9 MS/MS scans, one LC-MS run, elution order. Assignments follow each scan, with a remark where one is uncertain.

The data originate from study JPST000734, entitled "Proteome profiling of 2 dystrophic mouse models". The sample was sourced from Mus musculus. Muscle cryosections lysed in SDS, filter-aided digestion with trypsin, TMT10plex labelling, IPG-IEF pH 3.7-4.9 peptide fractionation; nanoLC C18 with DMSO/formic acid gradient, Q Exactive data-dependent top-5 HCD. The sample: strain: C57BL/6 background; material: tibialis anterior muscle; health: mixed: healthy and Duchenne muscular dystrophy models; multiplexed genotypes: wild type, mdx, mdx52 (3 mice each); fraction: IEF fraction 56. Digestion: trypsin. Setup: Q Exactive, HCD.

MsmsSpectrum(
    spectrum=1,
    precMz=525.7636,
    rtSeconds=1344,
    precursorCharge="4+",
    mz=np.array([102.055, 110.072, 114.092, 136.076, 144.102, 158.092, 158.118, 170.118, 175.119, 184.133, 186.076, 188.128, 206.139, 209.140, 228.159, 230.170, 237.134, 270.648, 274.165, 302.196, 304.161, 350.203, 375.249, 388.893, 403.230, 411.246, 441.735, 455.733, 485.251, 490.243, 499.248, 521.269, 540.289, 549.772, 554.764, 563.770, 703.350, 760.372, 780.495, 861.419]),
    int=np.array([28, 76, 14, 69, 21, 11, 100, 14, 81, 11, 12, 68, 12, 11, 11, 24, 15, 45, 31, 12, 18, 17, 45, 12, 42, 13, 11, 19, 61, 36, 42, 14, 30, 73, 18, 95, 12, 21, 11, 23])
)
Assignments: 175.119 = y1 +R, 304.161 = y2 +E, 403.230 = y3 +V, 540.289 = y4 +H, 270.648 = y4^2, 703.350 = y5 +Y, 760.372 = y6 +G, 861.419 = y7 +T, 350.203 = b4^2, 455.733 = b7^2 +D(-h2o)GG, 499.248 = b8^2 +S, 563.770 = b9^2 +E, 158.092 = y1-NH3, 490.243 = b8-H2O^2, 554.764 = b9-H2O^2, 209.140 = internal-HV-CO, 237.134 = internal-HV, 102.055 = Imm-E, 110.072 = Imm-H, 136.076 = Imm-Y, 230.170 = cleaved tag
Potential peptides:
  (tmt)-RPTDD(-h2o)GGSEITGYHVER (favoured)
  (tmt)-RPTD(-h2o)DGGSEITGYHVER (outside chance)
From protein: Titin (Ttn, A2ASS6); Taxon: Mus musculus

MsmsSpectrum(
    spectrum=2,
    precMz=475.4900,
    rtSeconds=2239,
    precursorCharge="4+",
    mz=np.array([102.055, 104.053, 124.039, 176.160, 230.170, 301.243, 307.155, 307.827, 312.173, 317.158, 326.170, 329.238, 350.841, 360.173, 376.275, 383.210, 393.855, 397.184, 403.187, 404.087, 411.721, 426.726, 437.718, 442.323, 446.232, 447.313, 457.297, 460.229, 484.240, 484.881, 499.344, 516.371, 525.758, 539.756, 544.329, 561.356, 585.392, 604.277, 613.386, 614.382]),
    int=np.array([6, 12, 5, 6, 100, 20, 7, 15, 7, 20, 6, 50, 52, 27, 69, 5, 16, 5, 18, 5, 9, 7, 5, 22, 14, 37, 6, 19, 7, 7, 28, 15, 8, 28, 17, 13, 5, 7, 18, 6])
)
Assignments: 376.275 = y1 +K(tmt), 447.313 = y2 +A, 561.356 = y3 +N, 329.238 = b1 +(tmt)-V, 442.323 = b2 +L, 499.344 = b3 +G, 613.386 = b4 +N, 544.329 = y3-NH3, 301.243 = a1, 585.392 = a4, 102.055 = Imm-E, 104.053 = Imm-M, 230.170 = cleaved tag
Potential peptides:
  (tmt)-VLGNPSNEEMNAK(tmt) + a calcium ion in place of two protons (+37.947 Da) (site open) (probable)
From protein: Myosin light chain 1/3, skeletal muscle isoform (Myl1, P05977); Taxon: Mus musculus

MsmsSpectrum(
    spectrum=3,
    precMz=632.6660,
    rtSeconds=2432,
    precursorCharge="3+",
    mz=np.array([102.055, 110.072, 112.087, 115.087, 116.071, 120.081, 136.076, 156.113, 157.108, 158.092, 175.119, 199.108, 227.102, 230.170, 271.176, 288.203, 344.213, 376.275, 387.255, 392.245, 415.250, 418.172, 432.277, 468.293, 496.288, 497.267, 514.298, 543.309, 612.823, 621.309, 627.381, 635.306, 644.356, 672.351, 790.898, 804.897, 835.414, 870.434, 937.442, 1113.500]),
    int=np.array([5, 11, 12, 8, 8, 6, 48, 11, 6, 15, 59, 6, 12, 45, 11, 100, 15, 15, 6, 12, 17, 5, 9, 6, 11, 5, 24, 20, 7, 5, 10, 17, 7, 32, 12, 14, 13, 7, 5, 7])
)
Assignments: 175.119 = y1 +R, 288.203 = y2 +L, 514.298 = y4 +PE, 627.381 = y5 +I, 392.245 = y6^2 +R, 612.823 = y9^2 +YYD, 344.213 = b1 +(tmt)-N, 415.250 = b2 +A, 543.309 = b3 +Q, 672.351 = b4 +E, 835.414 = b5 +Y, 1113.500 = b7 +YD, 635.306 = b8^2 +R, 804.897 = b11^2 +IPE, 157.108 = y1-H2O, 158.092 = y1-NH3, 271.176 = y2-NH3, 496.288 = y4-H2O, 497.267 = y4-NH3, 387.255 = a2, 644.356 = a4, 199.108 = internal-PE-CO, 227.102 = internal-PE, 102.055 = Imm-E, 112.087 = Imm-R-NH3, 136.076 = Imm-Y, 230.170 = cleaved tag
Potential peptides:
  (tmt)-NAQEYYDRIPELR (secure)
Molecular formula: C81[13C]4H131N22[15N]O26

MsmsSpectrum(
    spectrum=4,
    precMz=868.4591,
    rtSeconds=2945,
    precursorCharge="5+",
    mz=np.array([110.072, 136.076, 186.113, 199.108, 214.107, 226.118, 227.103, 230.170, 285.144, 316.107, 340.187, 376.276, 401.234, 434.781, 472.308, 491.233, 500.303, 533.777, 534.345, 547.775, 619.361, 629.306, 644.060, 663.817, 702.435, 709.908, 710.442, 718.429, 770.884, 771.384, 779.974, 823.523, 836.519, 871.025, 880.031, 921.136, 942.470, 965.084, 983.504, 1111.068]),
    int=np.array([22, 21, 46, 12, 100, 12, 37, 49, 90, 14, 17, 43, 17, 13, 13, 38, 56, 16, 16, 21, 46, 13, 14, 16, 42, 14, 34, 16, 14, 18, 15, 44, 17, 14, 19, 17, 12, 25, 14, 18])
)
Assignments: 376.276 = y1 +K(tmt), 401.234 = b2 +(tmt)-NG, 500.303 = b3 +V, 710.442 = b5 +PL, 823.523 = b6 +L, 472.308 = a3, 340.187 = internal-LPE, 110.072 = Imm-H, 136.076 = Imm-Y, 230.170 = cleaved tag
Potential peptides:
  (tmt)-NGVPLLPELYSVPPDRVDEEYQNPHTVDRVPM(ox)GK(tmt) picked at isotope +3 (outside chance)
  (tmt)-NGVPLLPELYSVPPDRVDEEYQNPHTVDRVP(ox)MGK(tmt) picked at isotope +3 (outside chance)
  (tmt)-NGVPLLP(ox)ELYSVPPDRVDEEYQNPHTVDRVPMGK(tmt) picked at isotope +3 (outside chance)

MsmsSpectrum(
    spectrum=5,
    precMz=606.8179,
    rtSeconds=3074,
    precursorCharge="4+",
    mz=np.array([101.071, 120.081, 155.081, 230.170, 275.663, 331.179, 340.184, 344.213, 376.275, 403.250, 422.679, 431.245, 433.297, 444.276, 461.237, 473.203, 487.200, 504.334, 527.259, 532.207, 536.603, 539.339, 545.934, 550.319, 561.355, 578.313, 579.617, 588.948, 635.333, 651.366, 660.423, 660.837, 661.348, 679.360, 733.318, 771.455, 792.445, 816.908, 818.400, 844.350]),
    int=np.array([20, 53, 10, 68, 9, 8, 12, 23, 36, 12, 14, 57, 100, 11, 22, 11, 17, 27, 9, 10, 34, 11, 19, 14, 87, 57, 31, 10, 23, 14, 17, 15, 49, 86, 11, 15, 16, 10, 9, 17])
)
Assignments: 376.275 = y1 +K(tmt), 433.297 = y2 +G, 504.334 = y3 +A, 561.355 = y4 +G, 660.423 = y5 +V, 527.259 = y8^2 +PE(ca)E, 660.837 = y11^2 +PGI, 816.908 = y14^2 +PSQ, 344.213 = b1 +(tmt)-N, 431.245 = b2 +S, 578.313 = b3 +F, 679.360 = b4 +T, 792.445 = b5 +I, 771.455 = y6-H2O, 661.348 = b4-H2O, 403.250 = a2, 550.319 = a3, 651.366 = a4, 155.081 = internal-PG, 532.207 = internal-PGIPE(ca), 101.071 = Imm-Q, 120.081 = Imm-F, 230.170 = cleaved tag
Potential peptides:
  (tmt)-NSFTIPSQPGIPEEVGAGK(tmt), carrying a calcium ion in place of two protons (+37.947 Da) at an undetermined site (probable)
From protein: Titin (Ttn, A2ASS6); Taxon: Mus musculus

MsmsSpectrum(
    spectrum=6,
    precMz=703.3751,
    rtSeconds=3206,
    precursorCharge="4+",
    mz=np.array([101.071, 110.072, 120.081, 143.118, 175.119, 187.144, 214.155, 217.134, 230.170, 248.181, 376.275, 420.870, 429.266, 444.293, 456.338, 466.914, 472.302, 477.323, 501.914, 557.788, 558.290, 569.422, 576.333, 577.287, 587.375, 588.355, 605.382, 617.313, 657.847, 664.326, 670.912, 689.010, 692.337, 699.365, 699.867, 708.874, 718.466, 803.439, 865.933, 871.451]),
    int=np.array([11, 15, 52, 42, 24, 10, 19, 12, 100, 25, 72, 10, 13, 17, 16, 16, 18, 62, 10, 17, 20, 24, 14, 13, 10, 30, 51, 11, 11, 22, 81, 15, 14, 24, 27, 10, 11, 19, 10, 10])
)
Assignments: 175.119 = y1 +R, 444.293 = y4 +VAV, 803.439 = y7 +PFD, 557.788 = b5^2, 657.847 = b7^2 +TV, 699.365 = b8-H2O^2, 871.451 = b11-NH3^2, 110.072 = Imm-H, 120.081 = Imm-F, 230.170 = cleaved tag, 558.290 = b5^2 M+1, 699.867 = b8-H2O^2 M+1
Potential peptides:
  (tmt)-C(cam)HK(tmt)DDTVTIETVFPFDVAVR picked at isotope +3 (favoured)

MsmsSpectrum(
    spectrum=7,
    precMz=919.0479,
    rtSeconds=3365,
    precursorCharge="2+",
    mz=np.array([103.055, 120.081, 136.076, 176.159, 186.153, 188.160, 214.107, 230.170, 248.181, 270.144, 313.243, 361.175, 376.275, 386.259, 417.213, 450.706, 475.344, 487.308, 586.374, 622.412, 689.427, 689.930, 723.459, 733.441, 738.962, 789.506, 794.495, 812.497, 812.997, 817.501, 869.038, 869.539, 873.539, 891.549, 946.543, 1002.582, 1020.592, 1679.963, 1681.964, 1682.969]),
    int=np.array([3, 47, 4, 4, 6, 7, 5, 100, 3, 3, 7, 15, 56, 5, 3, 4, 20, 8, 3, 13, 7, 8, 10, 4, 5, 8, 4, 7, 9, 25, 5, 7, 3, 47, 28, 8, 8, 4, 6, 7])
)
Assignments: 376.275 = y1 +K(tmt), 475.344 = y2 +V, 622.412 = y3 +F, 723.459 = y4 +T, 794.495 = y5 +A, 891.549 = y6 +P, 1020.592 = y7 +E, 817.501 = b4, 946.543 = b5 +E, 873.539 = y6-H2O, 1002.582 = y7-H2O, 789.506 = a4, 270.144 = internal-PAT, 417.213 = internal-PATF, 120.081 = Imm-F, 230.170 = cleaved tag
Potential peptides:
  (tmt)-LFVK(succ)EPATFVK(tmt) (probable)
Molecular formula: C83[13C]8H143N15[15N]2O22; From protein: Titin (Ttn, A2ASS6); Taxon: Mus musculus

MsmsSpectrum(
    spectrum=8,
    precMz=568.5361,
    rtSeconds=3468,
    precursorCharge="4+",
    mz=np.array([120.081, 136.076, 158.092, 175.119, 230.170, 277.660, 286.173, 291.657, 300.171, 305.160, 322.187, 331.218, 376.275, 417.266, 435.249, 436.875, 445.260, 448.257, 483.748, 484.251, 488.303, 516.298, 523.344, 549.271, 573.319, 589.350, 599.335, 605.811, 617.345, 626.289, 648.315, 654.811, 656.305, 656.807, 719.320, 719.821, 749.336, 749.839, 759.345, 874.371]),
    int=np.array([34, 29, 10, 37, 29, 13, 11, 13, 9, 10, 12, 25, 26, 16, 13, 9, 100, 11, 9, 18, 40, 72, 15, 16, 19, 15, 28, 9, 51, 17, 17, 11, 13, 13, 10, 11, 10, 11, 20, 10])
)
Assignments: 175.119 = y1 +R, 322.187 = y2 +F, 648.315 = y4 +YY, 656.305 = y10^2, 331.218 = b1 +(tmt)-T, 445.260 = b2 +N, 516.298 = b3 +A, 617.345 = b4 +T, 158.092 = y1-NH3, 305.160 = y2-NH3, 599.335 = b4-H2O, 417.266 = a2, 488.303 = a3, 589.350 = a4, 286.173 = internal-ATI, 120.081 = Imm-F, 136.076 = Imm-Y, 230.170 = cleaved tag, 656.807 = y10^2 M+1
Potential peptides:
  (tmt)-TNATITELVIGNEYYFR plus a potassium ion in place of a proton (+37.956 Da), site not determined (probable)
From protein: Myosin-binding protein C, slow-type (Mybpc1, A0A571BEN1); Taxon: Mus musculus

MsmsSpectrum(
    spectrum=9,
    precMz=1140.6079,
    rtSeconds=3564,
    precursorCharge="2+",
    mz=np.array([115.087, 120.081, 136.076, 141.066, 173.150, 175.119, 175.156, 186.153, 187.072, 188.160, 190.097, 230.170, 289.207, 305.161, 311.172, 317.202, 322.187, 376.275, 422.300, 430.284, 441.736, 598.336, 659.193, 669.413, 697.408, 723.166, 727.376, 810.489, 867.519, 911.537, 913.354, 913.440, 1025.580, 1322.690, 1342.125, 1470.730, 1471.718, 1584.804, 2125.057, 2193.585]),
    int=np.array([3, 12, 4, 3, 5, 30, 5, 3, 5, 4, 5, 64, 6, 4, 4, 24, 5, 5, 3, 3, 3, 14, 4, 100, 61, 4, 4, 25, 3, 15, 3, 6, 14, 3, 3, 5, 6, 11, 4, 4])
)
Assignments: 175.119 = y1 +R, 322.187 = y2 +F, 727.376 = y5 +EYL, 913.440 = y7 +GE, 1470.730 = y12, 317.202 = b1 +(tmt)-S, 430.284 = b2 +L, 598.336 = b4 +D(-h2o)A, 697.408 = b5 +V, 810.489 = b6 +I, 911.537 = b7 +T, 1025.580 = b8 +N, 305.161 = y2-NH3, 289.207 = a1, 669.413 = a5, 187.072 = internal-GE, 120.081 = Imm-F, 136.076 = Imm-Y, 230.170 = cleaved tag
Potential peptides:
  (tmt)-SLD(-h2o)AVITNLTQGEEYLFR (probable)
Molecular formula: C100[13C]4H163N24[15N]O32